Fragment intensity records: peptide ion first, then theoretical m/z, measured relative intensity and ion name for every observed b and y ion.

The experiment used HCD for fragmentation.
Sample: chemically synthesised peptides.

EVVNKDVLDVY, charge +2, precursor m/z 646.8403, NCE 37
182.081 (100) y1,
229.118 (67) b2,
281.150 (24) y2,
328.187 (21) b3,
392.714 (5) b7++,
442.230 (7) b4,
556.303 (24) b10++,
570.325 (24) b5,
685.352 (86) b6,
784.420 (69) b7,
897.504 (6) b8,
965.494 (2) y8,
1012.531 (33) b9,
1064.562 (2) y9

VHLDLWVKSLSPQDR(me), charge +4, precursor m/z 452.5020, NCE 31
189.135 (45) y1,
237.135 (52) b2,
265.140 (94) y4++,
304.162 (63) y2,
350.219 (18) b3,
382.708 (3) b6++,
432.220 (78) y3,
465.246 (30) b4,
472.762 (8) y8++,
522.296 (4) y9++,
529.273 (100) y4,
578.330 (42) b5,
596.348 (7) b10++,
616.305 (7) y5,
639.864 (2) b11++,
729.389 (6) y6,
764.409 (40) b6,
816.421 (10) y7,
863.477 (48) b7,
1043.584 (2) y9

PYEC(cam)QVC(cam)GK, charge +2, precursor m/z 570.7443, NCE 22
147.113 (6) y1,
204.134 (22) y2,
261.123 (60) b2,
364.165 (32) y3,
390.166 (29) b3,
463.233 (12) y4,
522.218 (18) y8++,
550.197 (6) b4,
591.292 (8) y5,
678.255 (8) b5,
751.323 (38) y6,
777.324 (14) b6,
880.365 (100) y7,
937.354 (9) b7,
994.376 (3) b8,
1043.428 (40) y8

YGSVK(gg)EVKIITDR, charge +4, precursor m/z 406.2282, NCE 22
175.119 (14) y1,
221.092 (15) b2,
249.157 (10) y6+++,
252.642 (7) y4++,
290.146 (15) y2,
308.124 (11) b3,
325.169 (7) b5++,
373.232 (13) y6++,
391.194 (100) y3,
405.907 (28) y9+++,
407.193 (6) b4,
422.766 (23) y7++,
438.930 (8) y10+++,
467.940 (35) y11+++,
486.947 (40) y12+++,
487.287 (61) y8++,
504.278 (50) y4,
559.814 (28) b9++,
608.356 (17) y9++,
617.362 (26) y5,
657.891 (5) y10++,
701.407 (5) y11++,
877.441 (12) b7

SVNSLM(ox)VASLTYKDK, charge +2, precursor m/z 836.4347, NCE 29
147.113 (24) y1,
187.108 (29) b2,
262.140 (24) y2,
301.151 (29) b3,
388.183 (24) b4,
390.235 (18) y3,
501.267 (12) b5,
553.298 (35) y4,
586.305 (12) y10++,
642.847 (18) y11++,
648.302 (18) b6,
654.346 (47) y5,
686.363 (18) y12++,
743.385 (88) y13++,
747.371 (12) b7,
767.430 (18) y6,
792.919 (12) y14++,
818.408 (29) b8,
854.462 (65) y7,
925.499 (100) y8,
1024.567 (71) y9,
1171.603 (88) y10,
1284.687 (29) y11,
1371.719 (24) y12,
1485.762 (12) y13

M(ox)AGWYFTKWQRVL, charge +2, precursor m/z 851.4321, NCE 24
219.080 (37) b2,
276.101 (13) b3,
387.271 (18) y3,
462.181 (32) b4,
515.330 (27) y4,
625.244 (28) b5,
701.409 (55) y5,
713.885 (17) y10++,
736.351 (47) b11++,
742.396 (46) y11++,
772.312 (18) b6,
785.885 (100) b12++,
829.504 (20) y6,
930.552 (29) y7,
1077.620 (69) y8,
1187.534 (21) b9,
1240.684 (61) y9,
1483.784 (13) y11

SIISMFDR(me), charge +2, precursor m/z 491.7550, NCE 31
189.135 (24) y1,
201.123 (51) b2,
304.162 (2) y2,
314.207 (2) b3,
451.230 (13) y3,
582.270 (22) y4,
669.302 (100) y5,
782.387 (95) y6

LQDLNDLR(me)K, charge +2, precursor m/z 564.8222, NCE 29
147.113 (2) y1,
242.150 (33) b2,
317.230 (1) y2,
357.177 (21) b3,
386.737 (5) y6++,
430.314 (19) y3,
444.251 (11) y7++,
470.261 (2) b4,
508.280 (24) y8++,
545.341 (7) y4,
659.383 (22) y5,
699.331 (2) b6,
772.468 (21) y6,
887.495 (100) y7,
982.532 (2) b8,
1015.553 (5) y8

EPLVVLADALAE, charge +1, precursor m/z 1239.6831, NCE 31
227.103 (5) b2,
340.187 (27) b3,
439.255 (83) b4,
538.324 (100) b5,
651.408 (64) b6,
722.445 (36) b7,
837.472 (53) b8,
908.509 (80) b9,
1021.593 (8) b10

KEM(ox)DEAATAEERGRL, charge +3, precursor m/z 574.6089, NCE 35
251.166 (15) y4++,
258.145 (10) b2,
315.688 (57) y5++,
345.224 (7) y3,
405.180 (3) b3,
415.728 (7) y7++,
466.251 (8) y8++,
501.326 (7) y4,
501.770 (23) y9++,
520.207 (8) b4,
601.810 (100) y11++,
630.368 (5) y5,
649.250 (3) b5,
659.323 (73) y12++,
720.287 (8) b6,
732.841 (75) y13++,
791.324 (7) b7,
797.362 (87) y14++,
1092.451 (2) b10